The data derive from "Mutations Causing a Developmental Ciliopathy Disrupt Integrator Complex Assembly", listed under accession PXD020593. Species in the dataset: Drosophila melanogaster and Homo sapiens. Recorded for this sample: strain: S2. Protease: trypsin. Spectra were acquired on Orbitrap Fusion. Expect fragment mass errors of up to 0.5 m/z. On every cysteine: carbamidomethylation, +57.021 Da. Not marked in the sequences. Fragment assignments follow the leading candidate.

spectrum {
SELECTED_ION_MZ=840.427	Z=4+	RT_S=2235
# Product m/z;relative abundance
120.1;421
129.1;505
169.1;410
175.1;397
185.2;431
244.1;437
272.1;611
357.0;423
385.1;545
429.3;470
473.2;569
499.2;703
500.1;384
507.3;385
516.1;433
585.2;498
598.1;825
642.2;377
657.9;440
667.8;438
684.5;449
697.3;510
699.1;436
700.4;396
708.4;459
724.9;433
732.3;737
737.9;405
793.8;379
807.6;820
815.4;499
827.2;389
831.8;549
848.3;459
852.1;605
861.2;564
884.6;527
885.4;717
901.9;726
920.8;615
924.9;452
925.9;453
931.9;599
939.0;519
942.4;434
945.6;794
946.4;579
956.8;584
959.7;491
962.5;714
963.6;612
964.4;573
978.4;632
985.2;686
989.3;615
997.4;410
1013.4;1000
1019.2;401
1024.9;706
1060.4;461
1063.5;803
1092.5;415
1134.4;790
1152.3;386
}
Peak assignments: 175.1 [y_1] | 516.1 [y_4] | 585.2 [b_5] | 732.3 [y_6] | 831.8 [y_16^2] | 861.2 [y_7] | 942.4 [b_8] | 962.5 [y_8] | 978.4 [b_19^2] | 1013.4 [b_9] | 1063.5 [y_9] | 1134.4 [y_10]
Sequence: LLQETIDEALSDSLPASTAAVVATTESENNIR
Chance of being right: 90%
Calculated monoisotopic mass: 3357.6787 Da
Share of listed intensity explained: 22%
Source protein: LD15904p (pzg, Q9VP57)
Taxon: Drosophila melanogaster
Measured neutral mass: 3357.679 Da